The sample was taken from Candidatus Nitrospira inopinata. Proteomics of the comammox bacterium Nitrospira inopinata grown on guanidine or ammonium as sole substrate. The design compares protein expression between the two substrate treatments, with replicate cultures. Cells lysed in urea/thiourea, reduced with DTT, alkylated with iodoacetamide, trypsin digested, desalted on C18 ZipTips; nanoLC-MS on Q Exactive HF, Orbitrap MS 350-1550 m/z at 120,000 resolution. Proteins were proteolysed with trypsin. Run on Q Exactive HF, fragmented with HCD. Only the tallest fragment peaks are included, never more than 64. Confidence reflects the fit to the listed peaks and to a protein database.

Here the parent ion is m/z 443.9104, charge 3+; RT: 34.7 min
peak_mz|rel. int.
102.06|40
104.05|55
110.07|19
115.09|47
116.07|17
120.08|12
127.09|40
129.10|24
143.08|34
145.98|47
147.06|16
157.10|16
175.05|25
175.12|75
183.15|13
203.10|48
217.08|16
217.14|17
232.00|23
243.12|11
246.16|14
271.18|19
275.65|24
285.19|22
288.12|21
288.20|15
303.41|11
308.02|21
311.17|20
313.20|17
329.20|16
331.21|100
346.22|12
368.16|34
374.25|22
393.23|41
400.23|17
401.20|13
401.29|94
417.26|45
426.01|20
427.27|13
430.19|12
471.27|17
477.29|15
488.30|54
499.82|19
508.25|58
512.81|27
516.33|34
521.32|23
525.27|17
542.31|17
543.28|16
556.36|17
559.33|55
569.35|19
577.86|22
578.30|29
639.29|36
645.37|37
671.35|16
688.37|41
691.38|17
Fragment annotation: 175.12 y1, 346.22 y2, 417.26 y3, 488.30 y4, 559.33 y5, 688.37 y6, 143.08 b2, 543.28 b6, 329.20 y2-NH3, 400.23 y3-NH3, 471.27 y4-NH3, 542.31 y5-NH3, 671.35 y6-NH3, 525.27 b6-H2O, 115.09 a2, 288.12 int(TDA), 401.20 int(ALTD), 102.06 imm(E)
Rank 1: AALTDAVEAAAK[+43.0058]R
ID confidence: good
Modifications: carbamylation on K12; Elemental formula: C55H96N18O20; Calculated monoisotopic mass: 1328.7048 Da; Backbone bonds with an ion: 8 of 12; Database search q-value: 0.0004; Protein: Pyrroline-5-carboxylate reductase (proC, A0A0S4KNC4); Stretches of unproven order: L3-A6